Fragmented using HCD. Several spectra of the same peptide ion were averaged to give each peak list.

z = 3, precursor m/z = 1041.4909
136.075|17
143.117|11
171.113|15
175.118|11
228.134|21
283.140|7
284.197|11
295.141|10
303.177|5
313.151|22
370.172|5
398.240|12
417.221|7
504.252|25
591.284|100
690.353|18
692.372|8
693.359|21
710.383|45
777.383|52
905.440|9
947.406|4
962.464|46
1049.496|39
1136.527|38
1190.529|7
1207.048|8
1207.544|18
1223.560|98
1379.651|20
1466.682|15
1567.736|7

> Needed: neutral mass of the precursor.
The value is 3121.451 Da, the product of (m/z − 1.00728) and 3.

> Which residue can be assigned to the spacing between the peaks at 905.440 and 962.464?
Gap of 57.024 observed, consistent with residue mass 57.021 for glycine (G).

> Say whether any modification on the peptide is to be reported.
No.

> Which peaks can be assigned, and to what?
y1 175.12 | y2 303.18 | y3 417.22 | y4 504.25 | y5 591.28 | y6 690.35 | y7 777.38 | y8 905.44 | y9 962.46 | y10 1049.50 | y11 1136.53 | y12 1223.56 | y14 1379.65 | y15 1466.68 | y16 1567.74 | y25²⁺ 1207.05 | b2 171.11 | b3 284.20 | b4 398.24 | b7 710.38 | b7-H2O 692.37 | b7-NH3 693.36 | a2 143.12 | LN internal 228.13 | QPG internal 283.14 | PSQ-H2O internal 295.14 | PSQ internal 313.15 | SQPG internal 370.17 | y25²⁺ iso1 1207.54

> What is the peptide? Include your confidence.
1. GILNPSQPGQSSSSSQTSGVSSSGQSVSSNQR | very high